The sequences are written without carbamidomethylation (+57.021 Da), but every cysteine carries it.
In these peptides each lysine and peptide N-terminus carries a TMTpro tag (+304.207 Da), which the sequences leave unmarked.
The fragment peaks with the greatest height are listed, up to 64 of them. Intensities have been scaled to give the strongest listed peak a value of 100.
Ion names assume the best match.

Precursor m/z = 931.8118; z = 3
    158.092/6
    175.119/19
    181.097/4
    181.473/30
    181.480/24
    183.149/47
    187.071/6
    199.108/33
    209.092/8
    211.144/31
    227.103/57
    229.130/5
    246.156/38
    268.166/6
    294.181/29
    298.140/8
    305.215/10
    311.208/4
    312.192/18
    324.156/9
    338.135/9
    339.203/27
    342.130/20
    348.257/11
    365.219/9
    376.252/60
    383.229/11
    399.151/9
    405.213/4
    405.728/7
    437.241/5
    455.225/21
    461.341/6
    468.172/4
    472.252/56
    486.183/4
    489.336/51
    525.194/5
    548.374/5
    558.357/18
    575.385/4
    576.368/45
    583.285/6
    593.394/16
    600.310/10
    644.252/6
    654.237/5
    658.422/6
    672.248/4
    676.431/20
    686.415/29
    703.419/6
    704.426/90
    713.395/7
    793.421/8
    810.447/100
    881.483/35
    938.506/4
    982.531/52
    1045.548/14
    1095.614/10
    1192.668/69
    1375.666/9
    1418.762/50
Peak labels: {"y1-NH3": 158.09, "y1": 175.12, "int(PL-CO)": 183.15, "int(GE)": 187.07, "int(PE-CO)": 199.11, "int(PE-H2O)": 209.09, "int(PL)": 211.14, "int(PE)": 227.10, "y2-NH3": 229.13, "y2": 246.16, "int(PLT-H2O)": 294.18, "int(PEA)": 298.14, "whole tag": 305.22, "int(PLT)": 312.19, "int(PEP)": 324.16, "int(PLQ)": 339.20, "int(PED)": 342.13, "a1": 348.26, "b1": 376.25, "int(PLTA)": 383.23, "int(PEDG)": 399.15, "y7++": 405.73, "int(PEPL)": 437.24, "y4-NH3": 455.23, "a2": 461.34, "y4": 472.25, "int(PEDGS)": 486.18, "b2": 489.34, "a3": 548.37, "b3-H2O": 558.36, "b3": 576.37, "y5-NH3": 583.29, "y5": 600.31, "a4": 676.43, "b4-H2O": 686.42, "b4": 704.43, "y6": 713.40, "y7-NH3": 793.42, "y7": 810.45, "y8": 881.48, "y9": 982.53, "b7": 1045.55, "y10": 1095.61, "y11": 1192.67, "b11": 1375.67, "y13": 1418.76}
Assignment: ALSQPEDGSGEPEPLTAPLQPEAR [0.99]
Modifications: only the fixed ones
Calculated mass: 2792.4153 Da
Error: -0.6 ppm
Bonds covered: 16 of 23
Observed mass: 2792.414 Da

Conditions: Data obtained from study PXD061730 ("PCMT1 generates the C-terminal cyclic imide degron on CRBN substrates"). The study covers Homo sapiens and Mus musculus. Sample conditions: run type: fraction series; material: hippocampus; tmt channels: wild type and Crbn knockout mice (4 each); fraction: 10. Digestion of the proteins employed trypsin. The instrument was Orbitrap Eclipse, and the fragmentation method was HCD.